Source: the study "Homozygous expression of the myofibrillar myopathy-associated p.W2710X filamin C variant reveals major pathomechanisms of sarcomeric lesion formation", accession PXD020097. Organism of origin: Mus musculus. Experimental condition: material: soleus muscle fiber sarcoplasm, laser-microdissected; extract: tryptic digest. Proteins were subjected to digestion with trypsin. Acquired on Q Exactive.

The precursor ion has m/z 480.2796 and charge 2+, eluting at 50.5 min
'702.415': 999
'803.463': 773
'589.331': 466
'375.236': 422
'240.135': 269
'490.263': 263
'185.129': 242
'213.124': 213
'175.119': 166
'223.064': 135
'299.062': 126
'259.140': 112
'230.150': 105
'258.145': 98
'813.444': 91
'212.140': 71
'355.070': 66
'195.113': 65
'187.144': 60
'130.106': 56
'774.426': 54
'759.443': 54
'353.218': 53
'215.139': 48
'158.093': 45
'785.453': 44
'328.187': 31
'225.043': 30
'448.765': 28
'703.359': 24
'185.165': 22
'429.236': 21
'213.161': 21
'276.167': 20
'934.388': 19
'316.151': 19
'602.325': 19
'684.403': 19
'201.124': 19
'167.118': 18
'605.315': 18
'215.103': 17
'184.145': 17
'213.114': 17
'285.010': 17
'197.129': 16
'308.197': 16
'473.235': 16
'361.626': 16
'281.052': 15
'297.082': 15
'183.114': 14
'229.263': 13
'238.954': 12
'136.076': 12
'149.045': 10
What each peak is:
175.119  y1 +R
276.167  y2 +T
375.236  y3 +V
490.263  y4 +D
589.331  y5 +V
702.415  y6 +L
803.463  y7 +T
258.145  b2 +[Carbamidomethyl]-VT
158.093  y1-NH3
259.140  y2-NH3
473.235  y4-NH3
240.135  b2-H2O
353.218  b3-H2O
230.150  a2
183.114  internal VT-H2O
185.165  internal LV-CO
187.144  internal TL-CO
197.129  internal TL-H2O
201.124  internal VT
213.161  internal LV
215.103  internal VD
215.139  internal TL
316.151  internal DVT
328.187  internal LVD
429.236  internal TLVD
Proposed sequence: [Carbamidomethyl]-VTLVDVTR [0.90]
Molecular formula: C41H74N12O14 | Calculated mass: 958.5447 Da | Intensity explained: 73% | Cleavages seen: 7 of 7 | Protein match: Titin (Ttn, A2ASS6) | Protein's organism: Mus musculus | Neutral mass: 958.545 Da | Residues whose order the peaks leave open: none